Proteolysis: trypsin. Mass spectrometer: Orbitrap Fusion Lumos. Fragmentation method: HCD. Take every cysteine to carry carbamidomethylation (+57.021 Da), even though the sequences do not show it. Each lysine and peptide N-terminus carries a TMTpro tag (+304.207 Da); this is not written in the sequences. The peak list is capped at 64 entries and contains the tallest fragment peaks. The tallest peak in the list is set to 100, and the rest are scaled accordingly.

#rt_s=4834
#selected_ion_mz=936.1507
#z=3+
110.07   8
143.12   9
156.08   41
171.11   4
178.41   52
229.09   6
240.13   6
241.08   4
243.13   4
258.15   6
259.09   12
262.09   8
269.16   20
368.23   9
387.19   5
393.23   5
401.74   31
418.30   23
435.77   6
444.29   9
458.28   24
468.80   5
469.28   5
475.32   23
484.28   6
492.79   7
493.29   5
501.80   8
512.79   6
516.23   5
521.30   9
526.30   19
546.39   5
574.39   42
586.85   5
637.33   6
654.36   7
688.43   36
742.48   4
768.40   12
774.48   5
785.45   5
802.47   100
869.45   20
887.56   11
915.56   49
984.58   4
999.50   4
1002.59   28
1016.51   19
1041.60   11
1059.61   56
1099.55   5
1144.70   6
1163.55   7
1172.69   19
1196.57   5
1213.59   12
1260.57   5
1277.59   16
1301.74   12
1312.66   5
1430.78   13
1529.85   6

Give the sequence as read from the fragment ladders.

At charge 3+, a precursor m/z of 936.1507 gives a neutral mass of 2805.430 Da.

y series, read from the C-terminus, beginning at water plus a proton (19.018):
y1 156.08: +137.06 = H
y2 269.16: +113.08 = L/I
y3 368.23: +99.07 = V
y4 469.28: +101.05 = T
y5 526.30: +57.02 = G
y6 654.36: +128.06 = Q
y7 768.40: +114.04 = N
y8 869.45: +101.05 = T
y9 1016.51: +147.06 = F
y10 1163.55: +147.04 = M(+15.99)
y11 1277.59: +114.04 = N
Remaining mass between the last y ion and MH+: 1528.85 = a stretch of undetermined residues

b series, read from the N-terminus, starting from a proton (1.007):
b1 418.30: +417.29 = L/I with the terminal +304.21
b2 475.32: +57.02 = G
b3 574.39: +99.07 = V
b4 688.43: +114.04 = N
b5 802.47: +114.04 = N
b6 915.56: +113.09 = L/I
b7 1002.59: +87.03 = S
b8 1059.61: +57.02 = G
b9 1172.69: +113.08 = L/I
b10 1301.74: +129.05 = E
b11 1430.78: +129.04 = E
b12 1529.85: +99.07 = V

With a calculated mass of 2805.429 Da, LGVNNISGIEEVNM[+15.9949]FTNQGTVIH is the matched peptide. The mass differences alone cannot distinguish L from I.

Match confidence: 0.99
Peak assignments: 156.08 y(1) +H; 269.16 y(2) +I; 368.23 y(3) +V; 469.28 y(4) +T; 526.30 y(5) +G; 654.36 y(6) +Q; 768.40 y(7) +N; 869.45 y(8) +T; 1016.51 y(9) +F; 1163.55 y(10) +M[+15.9949]; 1277.59 y(11) +N; 418.30 b(1) +L; 475.32 b(2) +G; 574.39 b(3) +V; 688.43 b(4) +N; 802.47 b(5) +N; 915.56 b(6) +I; 1002.59 b(7) +S; 1059.61 b(8) +G; 1172.69 b(9) +I; 1301.74 b(10) +E; 1430.78 b(11) +E; 1529.85 b(12) +V; 637.33 y(6)-NH3; 1099.55 y(10)-CH4SO; 1213.59 y(11)-CH4SO; 1260.57 y(11)-NH3; 1312.66 y(12)-CH4SO; 785.45 b(5)-NH3; 984.58 b(7)-H2O; 1041.60 b(8)-H2O; 546.39 a(3); 774.48 a(5); 887.56 a(6); 1144.70 a(9); 143.12 internal GI-CO; 171.11 internal GI; 229.09 internal NN; 240.13 internal ISG-H2O; 241.08 internal EE-H2O; 243.13 internal IE; 258.15 internal ISG; 259.09 internal EE; 262.09 internal NM[+15.9949]; 387.19 internal SGIE; 110.07 imm(H)